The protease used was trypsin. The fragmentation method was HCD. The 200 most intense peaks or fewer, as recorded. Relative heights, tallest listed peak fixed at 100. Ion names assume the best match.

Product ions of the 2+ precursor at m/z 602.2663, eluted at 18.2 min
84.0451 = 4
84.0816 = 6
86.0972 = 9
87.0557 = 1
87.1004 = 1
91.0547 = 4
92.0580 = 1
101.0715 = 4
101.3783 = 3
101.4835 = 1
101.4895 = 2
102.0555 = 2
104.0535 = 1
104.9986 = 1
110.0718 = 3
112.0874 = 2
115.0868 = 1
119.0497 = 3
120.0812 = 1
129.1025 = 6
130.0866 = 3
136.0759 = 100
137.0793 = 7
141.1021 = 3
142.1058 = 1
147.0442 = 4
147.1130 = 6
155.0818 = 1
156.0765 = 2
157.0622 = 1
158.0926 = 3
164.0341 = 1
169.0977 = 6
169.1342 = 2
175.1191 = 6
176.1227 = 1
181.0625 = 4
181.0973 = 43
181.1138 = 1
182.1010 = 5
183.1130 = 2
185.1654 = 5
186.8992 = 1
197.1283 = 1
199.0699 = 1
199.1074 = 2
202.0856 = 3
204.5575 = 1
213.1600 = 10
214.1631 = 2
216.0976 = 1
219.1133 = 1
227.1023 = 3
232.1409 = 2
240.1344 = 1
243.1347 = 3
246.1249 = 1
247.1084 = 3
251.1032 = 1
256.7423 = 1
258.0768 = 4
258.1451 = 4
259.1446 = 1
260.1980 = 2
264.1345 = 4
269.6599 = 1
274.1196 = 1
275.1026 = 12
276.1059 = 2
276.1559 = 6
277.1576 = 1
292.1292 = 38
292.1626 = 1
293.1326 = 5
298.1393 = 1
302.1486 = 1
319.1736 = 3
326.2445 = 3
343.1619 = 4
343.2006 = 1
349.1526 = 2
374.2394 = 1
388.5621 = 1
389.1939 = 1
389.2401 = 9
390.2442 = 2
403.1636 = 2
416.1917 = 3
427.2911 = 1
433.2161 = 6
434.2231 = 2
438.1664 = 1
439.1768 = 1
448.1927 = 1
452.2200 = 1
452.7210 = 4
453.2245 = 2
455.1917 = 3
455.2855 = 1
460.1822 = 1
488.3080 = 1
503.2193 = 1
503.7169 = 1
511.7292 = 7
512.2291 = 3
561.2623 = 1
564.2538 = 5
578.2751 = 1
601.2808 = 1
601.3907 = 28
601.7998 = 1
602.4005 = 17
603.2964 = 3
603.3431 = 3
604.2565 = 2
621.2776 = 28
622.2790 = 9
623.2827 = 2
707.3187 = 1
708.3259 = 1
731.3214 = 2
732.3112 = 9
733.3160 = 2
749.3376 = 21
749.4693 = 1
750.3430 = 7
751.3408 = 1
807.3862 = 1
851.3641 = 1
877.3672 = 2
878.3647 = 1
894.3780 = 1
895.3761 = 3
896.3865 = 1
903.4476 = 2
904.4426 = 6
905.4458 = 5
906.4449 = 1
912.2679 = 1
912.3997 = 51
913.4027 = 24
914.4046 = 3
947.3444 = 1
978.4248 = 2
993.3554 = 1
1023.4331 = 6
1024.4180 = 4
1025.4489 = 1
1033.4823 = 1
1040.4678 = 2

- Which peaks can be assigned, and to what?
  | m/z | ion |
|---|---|
| 175.1191 | y1+ +R |
| 232.1409 | y2+ +G |
| 319.1736 | y3+ +S |
| 433.2161 | y4+ +N |
| 564.2538 | y5+ +M |
| 621.2776 | y6+ +G |
| 749.3376 | y7+ +Q |
| 912.3997 | y8+ +Y |
| 1040.4678 | y9+ +Q |
| 292.1292 | b2+ +YQ |
| 455.1917 | b3+ +Y |
| 158.0926 | y1-NH3+ |
| 302.1486 | y3-NH3+ |
| 416.1917 | y4-NH3+ |
| 604.2565 | y6-NH3+ |
| 731.3214 | y7-H2O+ |
| 732.3112 | y7-NH3+ |
| 895.3761 | y8-NH3+ |
| 448.1927 | y8-NH3++ |
| 1023.4331 | y9-NH3+ |
| 511.7292 | y9-H2O++ |
| 274.1196 | b2-H2O+ |
| 275.1026 | b2-NH3+ |
| 438.1664 | b3-NH3+ |
| 264.1345 | a2+ |
| 349.1526 | int(YQG) |
| 84.0451 | Q-NH3 immonium |
| 87.0557 | N immonium |
| 101.0715 | Q immonium |
| 104.0535 | M immonium |
| 112.0874 | R-NH3 immonium |
| 136.0759 | Y immonium |
| 137.0793 | Y immonium M+1 |
| 176.1227 | y1+ M+1 |
| 276.1059 | b2-NH3+ M+1 |
| 293.1326 | b2+ M+1 |
| 434.2231 | y4+ M+1 |
| 512.2291 | y9-H2O++ M+1 |
| 622.2790 | y6+ M+1 |
| 623.2827 | y6+ M+2 |
| 733.3160 | y7-NH3+ M+1 |
| 750.3430 | y7+ M+1 |
| 751.3408 | y7+ M+2 |
| 896.3865 | y8-NH3+ M+1 |
| 913.4027 | y8+ M+1 |
| 914.4046 | y8+ M+2 |

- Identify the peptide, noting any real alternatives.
  YQYQGMNSGR (confident)

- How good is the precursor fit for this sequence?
  The mass error is +3.5 ppm, as the calculated m/z is 602.2642.